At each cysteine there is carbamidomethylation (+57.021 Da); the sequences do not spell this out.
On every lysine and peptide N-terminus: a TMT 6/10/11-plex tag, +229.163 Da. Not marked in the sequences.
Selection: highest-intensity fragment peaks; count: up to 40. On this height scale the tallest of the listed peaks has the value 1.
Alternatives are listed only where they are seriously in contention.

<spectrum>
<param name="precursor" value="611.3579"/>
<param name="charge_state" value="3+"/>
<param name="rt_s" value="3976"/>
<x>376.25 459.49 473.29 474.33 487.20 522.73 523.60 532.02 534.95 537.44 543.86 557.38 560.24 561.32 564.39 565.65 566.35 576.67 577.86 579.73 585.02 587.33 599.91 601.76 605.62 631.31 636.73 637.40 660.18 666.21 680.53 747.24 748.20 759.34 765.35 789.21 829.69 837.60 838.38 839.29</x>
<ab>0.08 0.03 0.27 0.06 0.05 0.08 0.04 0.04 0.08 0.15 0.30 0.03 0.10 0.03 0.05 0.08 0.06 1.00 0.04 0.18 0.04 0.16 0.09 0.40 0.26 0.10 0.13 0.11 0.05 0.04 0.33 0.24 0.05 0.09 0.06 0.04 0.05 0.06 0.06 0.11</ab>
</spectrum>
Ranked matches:
1. RPWYIQGAASPK [0.99]
Elemental formula: C80[13C]8H136N20[15N]2O20
Monoisotopic mass: 1831.0510 Da
Matched intensity: 40%
Bond coverage: 6 of 11
Protein: Voltage-dependent calcium channel subunit alpha-2/delta-1 (Cacna2d1, O08532)
Observed mass: 1831.052 Da
Fragment annotation:
y1 +K	376.25
y2 +P	473.29
y3 +S	560.24
y4 +A	631.31
y6 +GA	759.34
b6++	537.44
b7++ +G	565.65
b8++ +A	601.76
b9++ +A	636.73
b10++ +S	680.53
precursor-H2O+++	605.62
y2 iso1	474.33
y3 iso1	561.32

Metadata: Derived from Mus musculus. Protein cleavage by trypsin. Fragmentation was carried out by CID. Low-resolution MS/MS; allow 0.5 m/z on fragment masses.